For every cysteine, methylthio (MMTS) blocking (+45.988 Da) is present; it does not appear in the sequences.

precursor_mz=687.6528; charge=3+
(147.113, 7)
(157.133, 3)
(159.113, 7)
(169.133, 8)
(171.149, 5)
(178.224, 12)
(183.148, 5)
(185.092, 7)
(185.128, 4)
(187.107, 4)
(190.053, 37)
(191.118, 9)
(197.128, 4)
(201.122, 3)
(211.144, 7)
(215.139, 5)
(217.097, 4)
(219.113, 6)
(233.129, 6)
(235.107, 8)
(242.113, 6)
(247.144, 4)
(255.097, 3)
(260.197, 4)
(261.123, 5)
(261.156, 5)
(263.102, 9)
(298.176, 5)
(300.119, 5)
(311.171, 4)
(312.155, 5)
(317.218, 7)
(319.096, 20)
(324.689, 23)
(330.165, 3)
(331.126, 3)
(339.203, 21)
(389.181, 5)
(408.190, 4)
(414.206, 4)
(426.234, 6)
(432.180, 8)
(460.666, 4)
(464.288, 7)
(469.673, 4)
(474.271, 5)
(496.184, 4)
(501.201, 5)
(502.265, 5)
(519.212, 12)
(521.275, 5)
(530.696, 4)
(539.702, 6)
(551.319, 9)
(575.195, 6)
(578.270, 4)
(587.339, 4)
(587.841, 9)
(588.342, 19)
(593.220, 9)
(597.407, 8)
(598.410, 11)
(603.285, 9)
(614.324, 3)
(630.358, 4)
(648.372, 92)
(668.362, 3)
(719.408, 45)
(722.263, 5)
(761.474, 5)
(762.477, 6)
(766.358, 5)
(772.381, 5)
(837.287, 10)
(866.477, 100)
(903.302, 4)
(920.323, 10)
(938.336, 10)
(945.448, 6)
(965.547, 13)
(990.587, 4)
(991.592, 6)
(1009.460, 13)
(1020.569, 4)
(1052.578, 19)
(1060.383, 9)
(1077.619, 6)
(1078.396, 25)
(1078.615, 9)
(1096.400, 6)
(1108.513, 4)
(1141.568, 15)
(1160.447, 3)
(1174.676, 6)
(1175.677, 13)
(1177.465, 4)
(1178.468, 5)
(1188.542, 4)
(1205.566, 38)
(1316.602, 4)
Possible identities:
- FDSNEEDTASVFAPSFGLK (99%)
Mods: none | Elemental formula: C92H133N21O33 | Theoretical neutral mass: 2059.9375 Da | Cleavages seen: 15 of 18 | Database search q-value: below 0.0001 | From protein: DNA topoisomerase 2-beta (Top2b, Q64511) | Location: 1451-1469 | Protein's organism: Mus musculus
Interpreted peaks: 147.113 is y1, 159.113 is y3++, 185.092 is internal-PS, 187.107 is internal-SV, 191.118 is internal-FA-CO, 219.113 is internal-FA, 235.107 is a2, 247.144 is internal-VF, 260.197 is y2, 263.102 is b2, 317.218 is y3, 324.689 is y6++, 331.126 is internal-SNE, 389.181 is internal-PSFG, 464.288 is y4, 474.271 is y9-H2O++, 502.265 is internal-PSFGL, 551.319 is y5, 593.220 is b5, 630.358 is y6-H2O, 648.372 is y6, 719.408 is y7, 722.263 is b6, 837.287 is b7, 866.477 is y8, 920.323 is b8-H2O, 938.336 is b8, 965.547 is y9, 1052.578 is y10, 1078.396 is b10-H2O, 1096.400 is b10, 1177.465 is b11-H2O, 1178.468 is b11-H2O isotope

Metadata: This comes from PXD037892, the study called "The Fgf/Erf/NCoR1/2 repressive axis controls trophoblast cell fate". The sample under study is from Mus musculus. Conditions of this sample: strain: TSGFP trophoblast stem cell line; material: trophoblast stem cells; genotype: Tbl1x-3xFlag overexpression; treatment: PD0325901; dose: 3 µM; extract: anti-FLAG co-immunoprecipitation of nuclear extract, on-bead digest; method: Orbitrap Fusion Lumos. Peptides were produced with trypsin as the protease. Peptides were fragmented with HCD.